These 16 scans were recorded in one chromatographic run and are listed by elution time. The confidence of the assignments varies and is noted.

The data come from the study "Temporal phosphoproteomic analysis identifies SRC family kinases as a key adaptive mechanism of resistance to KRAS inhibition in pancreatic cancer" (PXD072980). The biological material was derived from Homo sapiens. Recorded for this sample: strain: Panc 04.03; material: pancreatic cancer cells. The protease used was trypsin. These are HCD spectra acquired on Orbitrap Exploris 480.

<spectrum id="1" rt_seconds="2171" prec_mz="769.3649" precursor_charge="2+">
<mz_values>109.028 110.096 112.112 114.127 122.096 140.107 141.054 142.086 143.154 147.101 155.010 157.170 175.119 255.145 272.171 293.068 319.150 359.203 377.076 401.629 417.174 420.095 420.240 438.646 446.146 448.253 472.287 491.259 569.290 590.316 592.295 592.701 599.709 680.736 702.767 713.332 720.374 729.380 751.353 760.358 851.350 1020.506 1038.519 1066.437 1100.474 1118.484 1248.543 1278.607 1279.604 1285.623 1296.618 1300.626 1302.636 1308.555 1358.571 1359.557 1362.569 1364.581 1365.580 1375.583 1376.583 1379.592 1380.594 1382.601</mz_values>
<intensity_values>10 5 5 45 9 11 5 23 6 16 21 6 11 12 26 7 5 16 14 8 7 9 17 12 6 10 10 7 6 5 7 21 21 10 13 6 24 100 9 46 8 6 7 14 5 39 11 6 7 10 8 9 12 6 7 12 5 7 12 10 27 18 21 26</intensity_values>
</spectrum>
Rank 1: (tmtpro)-DSTY(ph)SQLSPR - 98%
Theoretical neutral mass: 1536.7146 Da; Order taken from the database: S2-Y4, S5-Q6
Matched peaks: 175.119 = y1 +R | 272.171 = y2 +P | 359.203 = y3 +S | 472.287 = y4 +L | 1118.484 = y9 | 420.240 = b1 +(tmtpro)-D | 851.350 = b4 +STY(ph) | 1066.437 = b6 +SQ | 255.145 = y2-NH3 | 1100.474 = y9-H2O | 1248.543 = b8-H2O | 720.374 = precursor-H3PO4^2 | 760.358 = precursor-H2O^2

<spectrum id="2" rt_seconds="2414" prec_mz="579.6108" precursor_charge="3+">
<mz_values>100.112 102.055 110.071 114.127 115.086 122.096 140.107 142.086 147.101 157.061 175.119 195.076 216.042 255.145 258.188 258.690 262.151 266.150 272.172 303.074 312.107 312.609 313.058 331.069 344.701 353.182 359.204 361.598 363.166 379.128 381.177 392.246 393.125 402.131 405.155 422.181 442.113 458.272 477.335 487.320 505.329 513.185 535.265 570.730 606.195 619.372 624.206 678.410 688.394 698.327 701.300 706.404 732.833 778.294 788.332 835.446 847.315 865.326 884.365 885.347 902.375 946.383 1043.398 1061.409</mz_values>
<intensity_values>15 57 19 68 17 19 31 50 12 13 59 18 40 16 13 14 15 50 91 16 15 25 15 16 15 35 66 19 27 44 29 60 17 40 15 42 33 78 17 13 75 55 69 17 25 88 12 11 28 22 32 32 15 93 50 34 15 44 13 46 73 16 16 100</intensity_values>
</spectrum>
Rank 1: (tmtpro)-SLNSENSY(ph)VSPR - 99%
Theoretical neutral mass: 1735.8103 Da; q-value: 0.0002; Order taken from the database: none
Matched peaks: 175.119 = y1 +R | 272.172 = y2 +P | 359.204 = y3 +S | 458.272 = y4 +V | 701.300 = y5 +Y(ph) | 788.332 = y6 +S | 902.375 = y7 +N | 392.246 = b1 +(tmtpro)-S | 505.329 = b2 +L | 619.372 = b3 +N | 706.404 = b4 +S | 835.446 = b5 +E | 255.145 = y2-NH3 | 884.365 = y7-H2O | 885.347 = y7-NH3 | 487.320 = b2-H2O | 688.394 = b4-H2O | 477.335 = a2 | 678.410 = a4 | 102.055 = E immonium | 216.042 = Y(ph) immonium

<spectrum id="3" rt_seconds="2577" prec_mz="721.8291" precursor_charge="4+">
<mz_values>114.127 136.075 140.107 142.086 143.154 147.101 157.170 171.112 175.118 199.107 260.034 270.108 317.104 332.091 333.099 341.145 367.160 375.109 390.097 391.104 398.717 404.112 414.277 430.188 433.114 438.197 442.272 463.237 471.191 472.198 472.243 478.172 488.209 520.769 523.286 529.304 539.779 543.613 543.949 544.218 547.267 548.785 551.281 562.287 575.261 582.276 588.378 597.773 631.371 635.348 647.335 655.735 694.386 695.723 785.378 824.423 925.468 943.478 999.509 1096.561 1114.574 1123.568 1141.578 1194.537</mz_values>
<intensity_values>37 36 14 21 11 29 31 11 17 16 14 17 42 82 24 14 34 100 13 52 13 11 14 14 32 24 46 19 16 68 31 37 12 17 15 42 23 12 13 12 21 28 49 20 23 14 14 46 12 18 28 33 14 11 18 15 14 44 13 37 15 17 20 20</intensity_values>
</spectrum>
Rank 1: (tmtpro)-HYY(ph)SGYSSSPEYSSESTHK(tmtpro) - 15%; or (tmtpro)-HYYSGYSSSPEY(ph)SSESTHK(tmtpro) - 15%; or (tmtpro)-HYYSGY(ph)SSSPEYSSESTHK(tmtpro) - 15%; or (tmtpro)-HY(ph)YSGYSSSPEYSSESTHK(tmtpro) - 5%
Matched peaks (top candidate): 588.378 = y2 +HK(tmtpro) | 442.272 = b1 +(tmtpro)-H | 414.277 = a1 | 136.075 = Y immonium

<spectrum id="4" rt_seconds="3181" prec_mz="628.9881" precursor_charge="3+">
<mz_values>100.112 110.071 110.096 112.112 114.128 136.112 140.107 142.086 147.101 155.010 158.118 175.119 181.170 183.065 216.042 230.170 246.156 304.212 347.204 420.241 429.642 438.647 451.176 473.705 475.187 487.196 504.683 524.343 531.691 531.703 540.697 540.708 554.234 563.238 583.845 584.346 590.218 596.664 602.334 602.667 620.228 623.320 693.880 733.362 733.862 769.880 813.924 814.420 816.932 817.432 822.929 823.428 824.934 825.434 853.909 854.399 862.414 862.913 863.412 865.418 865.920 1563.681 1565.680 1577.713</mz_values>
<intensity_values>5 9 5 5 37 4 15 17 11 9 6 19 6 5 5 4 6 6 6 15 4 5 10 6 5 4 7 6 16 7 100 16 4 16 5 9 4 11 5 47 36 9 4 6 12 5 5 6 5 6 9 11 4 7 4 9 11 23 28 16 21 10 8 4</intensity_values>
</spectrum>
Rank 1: (tmtpro)-DWQK(tmtpro)Y(ph)ETAR - 90%
Theoretical neutral mass: 1883.9428 Da; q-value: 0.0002; Order taken from the database: W2-K4, Y5-E6
Matched peaks: 175.119 = y1 +R | 246.156 = y2 +A | 347.204 = y3 +T | 733.362 = y8^2 | 420.241 = b1 +(tmtpro)-D | 583.845 = b4^2 +WQK(tmtpro) | 769.880 = b6^2 +Y(ph)E | 216.042 = Y(ph) immonium

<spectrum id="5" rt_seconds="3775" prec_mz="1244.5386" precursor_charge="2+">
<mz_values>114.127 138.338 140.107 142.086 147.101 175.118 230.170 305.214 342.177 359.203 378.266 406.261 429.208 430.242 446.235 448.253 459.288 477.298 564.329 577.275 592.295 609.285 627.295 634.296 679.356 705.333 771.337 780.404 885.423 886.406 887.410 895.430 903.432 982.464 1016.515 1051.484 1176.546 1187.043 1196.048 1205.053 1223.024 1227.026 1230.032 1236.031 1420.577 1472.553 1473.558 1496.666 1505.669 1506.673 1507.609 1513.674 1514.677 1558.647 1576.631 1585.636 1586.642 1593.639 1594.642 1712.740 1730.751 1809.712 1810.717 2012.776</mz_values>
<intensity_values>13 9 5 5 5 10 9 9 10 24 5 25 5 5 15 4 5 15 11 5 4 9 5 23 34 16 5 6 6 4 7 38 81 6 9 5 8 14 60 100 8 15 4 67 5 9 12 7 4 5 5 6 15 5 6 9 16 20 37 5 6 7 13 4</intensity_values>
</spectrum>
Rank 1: (tmtpro)-TASDTDSSY(ph)C(cam)IPTAGMSPSR - 98%
Theoretical neutral mass: 2487.0620 Da; Order taken from the database: S8-Y9, P12-T13, P18-S19
Matched peaks: 175.118 = y1 +R | 359.203 = y3 +PS | 446.235 = y4 +S | 577.275 = y5 +M | 634.296 = y6 +G | 705.333 = y7 +A | 903.432 = y9 +PT | 1016.515 = y10 +I | 1176.546 = y11 +C(cam) | 1593.639 = y14 +SSY(ph) | 1809.712 = y16 +TD | 406.261 = b1 +(tmtpro)-T | 477.298 = b2 +A | 564.329 = b3 +S | 679.356 = b4 +D | 780.404 = b5 +T | 895.430 = b6 +D | 982.464 = b7 +S | 1472.553 = b10 +SY(ph)C(cam) | 1585.636 = b11 +I | 342.177 = y3-NH3 | 429.208 = y4-NH3 | 885.423 = y9-H2O | 886.406 = y9-NH3 | 459.288 = b2-H2O | 1051.484 = b8-H2O | 378.266 = a1 | 1236.031 = precursor-NH3^2 | 305.214 = cleaved tag | 1473.558 = b10+i | 1586.642 = b11+i | 1594.642 = y14+i | 1810.717 = y16+i

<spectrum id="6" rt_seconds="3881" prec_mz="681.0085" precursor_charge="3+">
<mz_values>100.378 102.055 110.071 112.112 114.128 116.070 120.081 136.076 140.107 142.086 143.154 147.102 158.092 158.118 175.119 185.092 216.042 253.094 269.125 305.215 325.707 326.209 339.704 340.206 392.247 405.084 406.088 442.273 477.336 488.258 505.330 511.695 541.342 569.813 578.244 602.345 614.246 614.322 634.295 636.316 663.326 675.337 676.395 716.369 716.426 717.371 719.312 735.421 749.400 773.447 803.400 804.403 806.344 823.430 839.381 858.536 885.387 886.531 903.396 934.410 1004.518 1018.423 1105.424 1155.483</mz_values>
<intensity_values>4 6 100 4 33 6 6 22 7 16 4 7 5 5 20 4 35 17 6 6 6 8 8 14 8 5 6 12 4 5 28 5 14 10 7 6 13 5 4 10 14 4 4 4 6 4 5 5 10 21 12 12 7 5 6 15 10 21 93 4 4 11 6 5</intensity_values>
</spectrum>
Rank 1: (tmtpro)-SIPNGLHDPSSTY(ph)IR - 99%
Theoretical neutral mass: 2040.0002 Da; Order taken from the database: P3-N4, S11-I14
Matched peaks: 175.119 = y1 +R | 719.312 = y5 | 806.344 = y6 +S | 903.396 = y7 +P | 1018.423 = y8 +D | 1155.483 = y9 +H | 578.244 = y9^2 | 392.247 = b1 +(tmtpro)-S | 505.330 = b2 +I | 716.426 = b4 +PN | 773.447 = b5 +G | 886.531 = b6 +L | 569.813 = b8^2 +HD | 158.092 = y1-NH3 | 885.387 = y7-H2O | 477.336 = a2 | 858.536 = a6 | 675.337 = precursor-NH3^3 | 185.092 = internal PS | 253.094 = internal HD | 269.125 = internal PNG | 634.295 = internal PNGLHD | 110.071 = H immonium | 136.076 = Y immonium | 216.042 = Y(ph) immonium | 305.215 = cleaved tag

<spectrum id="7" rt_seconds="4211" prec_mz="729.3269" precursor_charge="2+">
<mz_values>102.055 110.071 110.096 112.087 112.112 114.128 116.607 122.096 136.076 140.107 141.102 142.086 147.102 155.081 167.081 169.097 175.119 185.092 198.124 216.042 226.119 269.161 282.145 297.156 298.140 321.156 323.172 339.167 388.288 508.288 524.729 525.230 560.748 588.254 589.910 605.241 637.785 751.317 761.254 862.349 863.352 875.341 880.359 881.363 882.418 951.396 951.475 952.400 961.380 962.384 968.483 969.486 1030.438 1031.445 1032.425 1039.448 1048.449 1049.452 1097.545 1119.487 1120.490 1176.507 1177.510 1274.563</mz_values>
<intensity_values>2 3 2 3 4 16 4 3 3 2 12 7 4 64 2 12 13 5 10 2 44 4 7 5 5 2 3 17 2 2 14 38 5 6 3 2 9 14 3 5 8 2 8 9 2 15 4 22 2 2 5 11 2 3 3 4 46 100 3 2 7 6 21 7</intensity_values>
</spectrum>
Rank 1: (ac)-AAPGAPAEYGY(ph)IR - 65%; or (ac)-AAPGAPAEY(ph)GYIR - 35%
Matched peaks (top candidate): 175.119 = y1 +R | 588.254 = y4 +GY(ph)I | 751.317 = y5 +Y | 880.359 = y6 +E | 951.396 = y7 +A | 1048.449 = y8 +P | 524.729 = y8^2 | 1119.487 = y9 +A | 1176.507 = y10 +G | 185.092 = b2 +(ac)-AA | 282.145 = b3 +P | 339.167 = b4 +G | 862.349 = y6-H2O | 1030.438 = y8-H2O | 167.081 = b2-H2O | 321.156 = b4-H2O | 226.119 = internal APG | 297.156 = internal APGA | 298.140 = internal PAE | 323.172 = internal PGAP | 761.254 = internal PAEYGY(ph) | 102.055 = E immonium | 112.087 = R-NH3 immonium | 136.076 = Y immonium | 216.042 = Y(ph) immonium | 881.363 = y6+i

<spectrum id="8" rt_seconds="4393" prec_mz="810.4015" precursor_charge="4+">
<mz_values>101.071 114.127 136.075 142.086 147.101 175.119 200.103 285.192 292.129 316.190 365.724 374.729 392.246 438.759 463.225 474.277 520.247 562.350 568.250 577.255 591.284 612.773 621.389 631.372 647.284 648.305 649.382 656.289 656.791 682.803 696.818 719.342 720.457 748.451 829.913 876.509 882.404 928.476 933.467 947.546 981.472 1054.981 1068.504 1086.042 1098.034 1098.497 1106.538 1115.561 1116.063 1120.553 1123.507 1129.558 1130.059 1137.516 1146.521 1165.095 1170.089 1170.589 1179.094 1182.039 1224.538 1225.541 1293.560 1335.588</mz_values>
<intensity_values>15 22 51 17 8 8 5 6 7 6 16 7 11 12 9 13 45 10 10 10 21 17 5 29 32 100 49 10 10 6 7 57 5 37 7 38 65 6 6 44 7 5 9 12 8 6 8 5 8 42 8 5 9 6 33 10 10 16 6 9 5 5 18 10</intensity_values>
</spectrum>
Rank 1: (tmtpro)-SLGSVQAPSY(ph)GARPVSSAASVYAGAGGSGSR - 95%
Theoretical neutral mass: 3237.5740 Da; Order taken from the database: L2-G3, P8-R13, P14-A19, G27-S30
Matched peaks: 175.119 = y1 +R | 463.225 = y5 | 520.247 = y6 +G | 591.284 = y7 +A | 648.305 = y8 +G | 719.342 = y9 +A | 882.404 = y10 +Y | 981.472 = y11 +V | 1068.504 = y12 +S | 1146.521 = y24^2 | 1182.039 = y25^2 +A | 392.246 = b1 +(tmtpro)-S | 562.350 = b3 +LG | 649.382 = b4 +S | 748.451 = b5 +V | 876.509 = b6 +Q | 947.546 = b7 +A | 829.913 = b13^2 | 1086.042 = b19^2 | 1129.558 = b20^2 +S | 1179.094 = b21^2 +V | 1137.516 = y24-H2O^2 | 631.372 = b4-H2O | 1120.553 = b20-H2O^2 | 1170.089 = b21-H2O^2 | 1170.589 = b21-NH3^2 | 621.389 = a4 | 720.457 = a5 | 200.103 = internal QA | 292.129 = internal YAG | 101.071 = Q immonium | 136.075 = Y immonium | 1130.059 = b20^2+i

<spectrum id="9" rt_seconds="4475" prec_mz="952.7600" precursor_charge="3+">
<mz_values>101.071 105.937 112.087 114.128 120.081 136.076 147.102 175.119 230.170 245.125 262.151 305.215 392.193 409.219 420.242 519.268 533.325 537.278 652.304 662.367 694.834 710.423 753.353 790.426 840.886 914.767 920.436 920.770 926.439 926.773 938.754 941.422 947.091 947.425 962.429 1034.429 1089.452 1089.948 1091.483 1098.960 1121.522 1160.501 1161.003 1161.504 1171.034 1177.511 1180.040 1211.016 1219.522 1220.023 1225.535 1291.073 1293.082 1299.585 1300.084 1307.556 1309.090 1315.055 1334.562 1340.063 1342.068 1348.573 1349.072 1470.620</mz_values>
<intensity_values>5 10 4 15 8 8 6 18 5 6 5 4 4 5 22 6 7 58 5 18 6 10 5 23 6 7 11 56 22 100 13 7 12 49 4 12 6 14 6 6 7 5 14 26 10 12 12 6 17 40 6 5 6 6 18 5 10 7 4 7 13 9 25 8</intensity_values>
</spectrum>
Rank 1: (tmtpro)-DLEQPTYRY(ph)ESSSYTDQFSR - 55%; or (tmtpro)-DLEQPTY(ph)RYESSSYTDQFSR - 40%
Matched peaks (top candidate): 175.119 = y1 +R | 262.151 = y2 +S | 409.219 = y3 +F | 537.278 = y4 +Q | 652.304 = y5 +D | 753.353 = y6 +T | 1177.511 = y10 | 420.242 = b1 +(tmtpro)-D | 533.325 = b2 +L | 662.367 = b3 +E | 790.426 = b4 +Q | 1160.501 = b16^2 | 245.125 = y2-NH3 | 392.193 = y3-NH3 | 519.268 = y4-H2O | 1089.452 = y17-NH3^2 | 947.091 = precursor-NH3^3 | 101.071 = Q immonium | 112.087 = R-NH3 immonium | 120.081 = F immonium | 136.076 = Y immonium | 305.215 = cleaved tag | 1089.948 = y17-NH3^2+i

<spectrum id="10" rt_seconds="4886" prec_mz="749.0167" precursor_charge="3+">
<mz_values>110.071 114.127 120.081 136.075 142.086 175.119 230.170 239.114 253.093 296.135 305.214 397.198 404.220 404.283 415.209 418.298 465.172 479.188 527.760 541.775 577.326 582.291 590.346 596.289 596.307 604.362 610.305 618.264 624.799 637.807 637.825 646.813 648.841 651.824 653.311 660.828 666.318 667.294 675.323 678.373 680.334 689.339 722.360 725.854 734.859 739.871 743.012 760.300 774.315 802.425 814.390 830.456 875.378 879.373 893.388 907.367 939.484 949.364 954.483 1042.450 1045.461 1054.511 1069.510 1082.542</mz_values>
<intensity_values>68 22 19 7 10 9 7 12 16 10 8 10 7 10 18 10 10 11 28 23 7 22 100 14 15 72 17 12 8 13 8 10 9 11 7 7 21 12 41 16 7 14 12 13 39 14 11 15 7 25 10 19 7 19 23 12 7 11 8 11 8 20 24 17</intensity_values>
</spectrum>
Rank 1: (tmtpro)-ELDRYSLDSEDLY(ph)SR - 90%
Theoretical neutral mass: 2244.0272 Da; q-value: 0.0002; Order taken from the database: E1-D8, S9-D11, Y13-S14
Matched peaks: 175.119 = y1 +R | 253.093 = y3^2 +Y(ph)S | 618.264 = y4 +L | 949.364 = y7 +SED | 648.841 = b8^2 | 814.390 = b11^2 +SED | 743.012 = precursor-H2O^3 | 136.075 = Y immonium | 305.214 = cleaved tag

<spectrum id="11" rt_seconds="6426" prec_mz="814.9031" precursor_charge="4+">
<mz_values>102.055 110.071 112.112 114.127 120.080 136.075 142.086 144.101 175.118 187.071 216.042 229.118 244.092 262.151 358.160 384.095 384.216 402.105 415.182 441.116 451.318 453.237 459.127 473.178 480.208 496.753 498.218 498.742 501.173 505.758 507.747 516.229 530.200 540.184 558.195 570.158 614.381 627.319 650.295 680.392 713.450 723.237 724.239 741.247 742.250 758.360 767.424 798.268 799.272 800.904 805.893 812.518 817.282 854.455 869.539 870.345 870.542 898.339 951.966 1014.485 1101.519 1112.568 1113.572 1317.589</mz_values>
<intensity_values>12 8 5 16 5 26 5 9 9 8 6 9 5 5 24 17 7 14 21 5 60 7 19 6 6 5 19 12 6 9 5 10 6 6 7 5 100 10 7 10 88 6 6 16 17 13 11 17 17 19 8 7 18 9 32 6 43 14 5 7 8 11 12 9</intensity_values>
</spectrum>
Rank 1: (tmtpro)-EVFSSC(cam)SSEVVLNT(ph)PQPSALEC(cam)K(tmtpro) - 65%; or (tmtpro)-EVFSSC(cam)SSEVVLNTPQPS(ph)ALEC(cam)K(tmtpro) - 10%; or (tmtpro)-EVFSSC(cam)SS(ph)EVVLNTPQPSALEC(cam)K(tmtpro) - 10%
Matched peaks (top candidate): 451.318 = y1 +K(tmtpro) | 680.392 = b3 +(tmtpro)-EVF | 767.424 = b4 +S | 854.455 = b5 +S | 1014.485 = b6 +C(cam) | 1101.519 = b7 +S | 1317.589 = b9 +SE | 102.055 = E immonium | 120.080 = F immonium

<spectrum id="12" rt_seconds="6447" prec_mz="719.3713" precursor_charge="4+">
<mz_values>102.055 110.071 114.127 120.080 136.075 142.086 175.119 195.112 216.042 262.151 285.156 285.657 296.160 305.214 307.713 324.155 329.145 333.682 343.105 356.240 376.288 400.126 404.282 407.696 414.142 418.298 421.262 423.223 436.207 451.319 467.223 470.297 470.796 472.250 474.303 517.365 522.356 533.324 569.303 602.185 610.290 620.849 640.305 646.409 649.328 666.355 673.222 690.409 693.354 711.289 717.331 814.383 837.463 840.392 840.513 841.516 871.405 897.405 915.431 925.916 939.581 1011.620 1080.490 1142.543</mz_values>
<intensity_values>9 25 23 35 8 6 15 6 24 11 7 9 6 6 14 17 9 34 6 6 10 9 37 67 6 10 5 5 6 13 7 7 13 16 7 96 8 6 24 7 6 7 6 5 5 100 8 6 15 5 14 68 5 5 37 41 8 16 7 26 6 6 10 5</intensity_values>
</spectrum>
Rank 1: (tmtpro)-VLPPEVADGGVVDSGVY(ph)AVPPPAER - 90%
Theoretical neutral mass: 2873.4537 Da; Order taken from the database: P3-E5, A7-V19, P22-E24
Matched peaks: 175.119 = y1 +R | 472.250 = y4 +PAE | 569.303 = y5 +P | 285.156 = y5^2 | 666.355 = y6 +P | 333.682 = y6^2 | 404.282 = b1 +(tmtpro)-V | 517.365 = b2 +L | 840.513 = b5 +PPE | 939.581 = b6 +V | 649.328 = y6-NH3 | 376.288 = a1 | 324.155 = internal PPE | 329.145 = internal DGGV | 400.126 = internal GVY(ph) | 414.142 = internal VY(ph)A | 423.223 = internal PPEV | 102.055 = E immonium | 136.075 = Y immonium | 216.042 = Y(ph) immonium | 305.214 = cleaved tag

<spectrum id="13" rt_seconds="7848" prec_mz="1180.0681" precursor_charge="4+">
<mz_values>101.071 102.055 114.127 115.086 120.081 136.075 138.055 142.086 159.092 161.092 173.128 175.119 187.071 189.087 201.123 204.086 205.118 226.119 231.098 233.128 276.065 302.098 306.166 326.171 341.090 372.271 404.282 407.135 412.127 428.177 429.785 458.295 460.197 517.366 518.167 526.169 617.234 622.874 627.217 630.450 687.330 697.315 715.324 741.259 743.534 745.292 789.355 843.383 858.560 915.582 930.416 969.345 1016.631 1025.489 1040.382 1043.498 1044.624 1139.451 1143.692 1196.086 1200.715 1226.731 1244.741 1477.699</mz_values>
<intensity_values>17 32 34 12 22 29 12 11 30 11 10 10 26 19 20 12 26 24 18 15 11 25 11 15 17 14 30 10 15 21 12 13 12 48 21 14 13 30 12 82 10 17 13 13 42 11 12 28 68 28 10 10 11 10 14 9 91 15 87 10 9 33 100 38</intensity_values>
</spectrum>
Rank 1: (tmtpro)-VLLLDGEVTPY(ph)ANTNNNAVDC(cam)NQVQLPQSDSSLQSLETSV - 75%; or (tmtpro)-VLLLDGEVTPYANT(ph)NNNAVDC(cam)NQVQLPQSDSSLQSLETSV - 10%
Matched peaks (top candidate): 205.118 = y2 +SV | 306.166 = y3 +T | 1477.699 = y14 | 404.282 = b1 +(tmtpro)-V | 517.366 = b2 +L | 630.450 = b3 +L | 743.534 = b4 +L | 858.560 = b5 +D | 915.582 = b6 +G | 1044.624 = b7 +E | 1143.692 = b8 +V | 1244.741 = b9 +T | 1226.731 = b9-H2O | 1016.631 = a7 | 161.092 = internal TS-CO | 173.128 = internal VT-CO | 187.071 = internal GE | 189.087 = internal TS | 201.123 = internal VT | 226.119 = internal PQ | 231.098 = internal ET | 276.065 = internal DC(cam) | 302.098 = internal DGE | 341.090 = internal PY(ph) | 412.127 = internal PY(ph)A | 428.177 = internal PQSD | 518.167 = internal DC(cam)NQ | 526.169 = internal PY(ph)AN | 627.217 = internal PY(ph)ANT | 741.259 = internal PY(ph)ANTN | 101.071 = Q immonium | 102.055 = E immonium | 136.075 = Y immonium

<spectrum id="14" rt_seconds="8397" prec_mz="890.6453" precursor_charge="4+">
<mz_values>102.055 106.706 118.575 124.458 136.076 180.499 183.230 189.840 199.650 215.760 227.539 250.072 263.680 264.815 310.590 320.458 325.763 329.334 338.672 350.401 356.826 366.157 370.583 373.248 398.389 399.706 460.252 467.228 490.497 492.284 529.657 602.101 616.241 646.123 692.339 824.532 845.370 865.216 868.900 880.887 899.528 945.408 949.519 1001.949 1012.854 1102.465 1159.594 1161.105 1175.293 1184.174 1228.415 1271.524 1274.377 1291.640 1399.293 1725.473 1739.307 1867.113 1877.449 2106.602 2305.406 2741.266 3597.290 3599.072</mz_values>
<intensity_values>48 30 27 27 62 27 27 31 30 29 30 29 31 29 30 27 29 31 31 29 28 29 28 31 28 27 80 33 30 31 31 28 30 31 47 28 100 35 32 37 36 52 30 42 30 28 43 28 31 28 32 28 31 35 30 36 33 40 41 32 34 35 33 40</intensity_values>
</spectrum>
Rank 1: (tmtpro)-THAVSVSETDDY(ph)AEIIDEEDTYTMPSTR - 90%
Theoretical neutral mass: 3558.5558 Da; Order taken from the database: T1-V6, S7-Y12, I16-Y22, T23-M24, P25-R28
Matched peaks: 460.252 = y4 | 692.339 = y6 +TM | 899.528 = b6 | 845.370 = b12^2 | 880.887 = b13^2 +A | 945.408 = b14^2 +E | 1001.949 = b15^2 +I | 102.055 = E immonium | 136.076 = Y immonium

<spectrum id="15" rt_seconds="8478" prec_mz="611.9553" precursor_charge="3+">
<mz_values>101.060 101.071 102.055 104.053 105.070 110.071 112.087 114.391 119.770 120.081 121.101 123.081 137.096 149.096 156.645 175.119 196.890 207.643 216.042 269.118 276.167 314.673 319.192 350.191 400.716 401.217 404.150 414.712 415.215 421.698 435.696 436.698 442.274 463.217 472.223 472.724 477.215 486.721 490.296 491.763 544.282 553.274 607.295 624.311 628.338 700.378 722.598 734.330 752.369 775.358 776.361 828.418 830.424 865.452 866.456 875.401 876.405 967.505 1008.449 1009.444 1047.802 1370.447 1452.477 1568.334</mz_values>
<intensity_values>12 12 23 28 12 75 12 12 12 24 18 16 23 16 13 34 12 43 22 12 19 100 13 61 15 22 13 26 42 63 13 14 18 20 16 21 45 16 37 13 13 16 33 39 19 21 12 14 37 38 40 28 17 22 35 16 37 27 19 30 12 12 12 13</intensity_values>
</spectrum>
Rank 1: (tmtpro)-HADAEMTGY(ph)VVTR - 99%
Theoretical neutral mass: 1832.8453 Da; Order taken from the database: A2-D3, T7-V11
Matched peaks: 175.119 = y1 +R | 276.167 = y2 +T | 875.401 = y7 | 442.274 = b1 +(tmtpro)-H | 628.338 = b3 +AD | 314.673 = b3^2 | 350.191 = b4^2 +A | 828.418 = b5 +E | 414.712 = b5^2 | 102.055 = E immonium | 104.053 = M immonium | 110.071 = H immonium | 112.087 = R-NH3 immonium | 216.042 = Y(ph) immonium

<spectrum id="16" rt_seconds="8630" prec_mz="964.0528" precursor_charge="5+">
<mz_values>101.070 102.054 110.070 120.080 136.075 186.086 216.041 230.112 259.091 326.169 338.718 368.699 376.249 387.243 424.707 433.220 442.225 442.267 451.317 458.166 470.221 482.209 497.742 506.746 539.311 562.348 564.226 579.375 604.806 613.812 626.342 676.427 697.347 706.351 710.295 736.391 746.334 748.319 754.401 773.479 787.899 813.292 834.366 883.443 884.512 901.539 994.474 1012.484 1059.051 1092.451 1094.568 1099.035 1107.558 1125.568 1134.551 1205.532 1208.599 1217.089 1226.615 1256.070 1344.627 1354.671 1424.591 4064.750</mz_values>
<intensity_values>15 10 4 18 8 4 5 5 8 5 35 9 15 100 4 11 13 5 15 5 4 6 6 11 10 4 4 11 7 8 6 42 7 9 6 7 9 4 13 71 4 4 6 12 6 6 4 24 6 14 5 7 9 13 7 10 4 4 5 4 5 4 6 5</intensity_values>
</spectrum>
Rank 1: (tmtpro)-FLSTY(ph)DGAETLC(cam)LEDIY(ph)TENVLEVWADVGM(ox)AGPPQK(tmtpro) - 20%; or (tmtpro)-FLSTY(ph)DGAET(ph)LC(cam)LEDIYTENVLEVWADVGM(ox)AGPPQK(tmtpro) - 10%; or (tmtpro)-FLST(ph)Y(ph)DGAETLC(cam)LEDIYTENVLEVWADVGM(ox)AGPPQK(tmtpro) - 5%; or (tmtpro)-FLSTY(ph)DGAETLC(cam)LEDIYT(ph)ENVLEVWADVGM(ox)AGPPQK(tmtpro) - 5%
Matched peaks (top candidate): 451.317 = y1 +K(tmtpro) | 579.375 = y2 +Q | 676.427 = y3 +P | 338.718 = y3^2 | 773.479 = y4 +P | 387.243 = y4^2 | 901.539 = y6 +AG | 562.348 = y2-NH3 | 884.512 = y6-NH3 | 458.166 = internal IY(ph)T | 101.070 = Q immonium | 102.054 = E immonium | 120.080 = F immonium | 136.075 = Y immonium | 216.041 = Y(ph) immonium